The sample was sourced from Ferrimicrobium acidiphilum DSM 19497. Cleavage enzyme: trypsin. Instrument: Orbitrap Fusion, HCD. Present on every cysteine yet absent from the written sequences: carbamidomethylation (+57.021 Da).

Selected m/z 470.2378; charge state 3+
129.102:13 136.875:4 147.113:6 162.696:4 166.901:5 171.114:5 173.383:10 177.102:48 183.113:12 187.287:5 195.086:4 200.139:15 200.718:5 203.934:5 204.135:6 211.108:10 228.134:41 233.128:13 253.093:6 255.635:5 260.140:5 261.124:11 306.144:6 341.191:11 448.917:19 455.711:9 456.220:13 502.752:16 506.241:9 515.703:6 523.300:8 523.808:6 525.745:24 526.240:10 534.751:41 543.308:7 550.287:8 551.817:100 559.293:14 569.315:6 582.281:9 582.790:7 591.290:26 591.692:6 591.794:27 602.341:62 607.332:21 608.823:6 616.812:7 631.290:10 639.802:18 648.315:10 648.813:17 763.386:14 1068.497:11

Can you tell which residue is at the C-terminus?
Lysine, written K.

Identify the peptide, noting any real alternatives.
#1 LNIGTM(ox)GHIDHGK (99%)

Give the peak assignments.
228.134 b2, 534.751 b10^2+, 591.794 y11^2+ M+1, 591.290 y11^2+, 525.745 b10-18^2+, 639.802 y12-17^2+, 200.139 a2, 559.293 y11-64^2+, 763.386 y7, 129.102 y1-18, 456.220 y4, 1068.497 b10, 341.191 y3, 526.240 b10-17^2+, 648.315 y12^2+, 211.108 b2-17, 455.711 y8^2+, 506.241 y9^2+, 582.281 y11-18^2+, 147.113 y1, 569.315 y5, 204.135 y2

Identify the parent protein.
Elongation factor Tu (tuf, A0A0D8FWX0), residues 13 to 25.

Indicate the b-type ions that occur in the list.
b2 and b10.

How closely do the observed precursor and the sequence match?
The theoretical value, m/z 470.2382, yields a relative error of -0.9 ppm.

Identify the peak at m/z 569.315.
m/z 569.315: y5, the last 5 residues (IDHGK), charge 1+.